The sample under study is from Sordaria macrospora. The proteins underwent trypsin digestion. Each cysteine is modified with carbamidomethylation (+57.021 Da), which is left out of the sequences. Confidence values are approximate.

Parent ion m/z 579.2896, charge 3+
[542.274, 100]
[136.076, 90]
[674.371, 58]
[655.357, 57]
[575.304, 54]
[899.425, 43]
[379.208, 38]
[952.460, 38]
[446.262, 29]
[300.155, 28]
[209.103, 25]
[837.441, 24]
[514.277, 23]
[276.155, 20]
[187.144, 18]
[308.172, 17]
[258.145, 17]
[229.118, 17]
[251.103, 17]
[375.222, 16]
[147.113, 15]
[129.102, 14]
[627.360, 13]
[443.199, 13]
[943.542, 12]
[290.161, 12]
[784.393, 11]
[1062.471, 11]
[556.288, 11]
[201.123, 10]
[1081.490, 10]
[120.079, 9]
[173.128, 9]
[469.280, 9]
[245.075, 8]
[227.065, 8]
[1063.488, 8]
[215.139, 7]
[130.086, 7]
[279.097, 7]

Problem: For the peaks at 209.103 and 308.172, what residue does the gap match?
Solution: The observed gap, 99.069, agrees with the residue mass of valine (V), 99.068.

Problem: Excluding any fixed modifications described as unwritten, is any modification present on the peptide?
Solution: No, none.

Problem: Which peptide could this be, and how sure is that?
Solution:
1. HAVAYLEDYVEAVEK (0.99)

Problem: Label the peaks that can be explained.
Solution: b5 542.274, Imm-Y 136.076, y6 674.371, b6 655.357, y5 575.304, b8 899.425, b4 379.208, y8 952.460, y4 446.262, internal VEA 300.155, b2 209.103, y7 837.441, a5 514.277, y2 276.155, b3 308.172, y2-H2O 258.145, internal VE 229.118, internal DY-CO 251.103, y3 375.222, y1 147.113, y1-H2O 129.102, a6 627.360, b3-H2O 290.161, b7 784.393, internal VE-CO 201.123, internal ED 245.075, internal ED-H2O 227.065, y9-H2O 1063.488, y1-NH3 130.086, internal DY 279.097

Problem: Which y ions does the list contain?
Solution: y1, y2, y3, y4, y5, y6, y7 and y8.

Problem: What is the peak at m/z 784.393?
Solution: The ion b7 gives the peak at m/z 784.393; it corresponds to the first 7 residues (HAVAYLE), charge 1+.

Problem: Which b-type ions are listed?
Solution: b2, b3, b4, b5, b6, b7 and b8.

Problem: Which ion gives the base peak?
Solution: That's b5 at m/z 542.274, in other words the first 5 residues (HAVAY), charge 1+.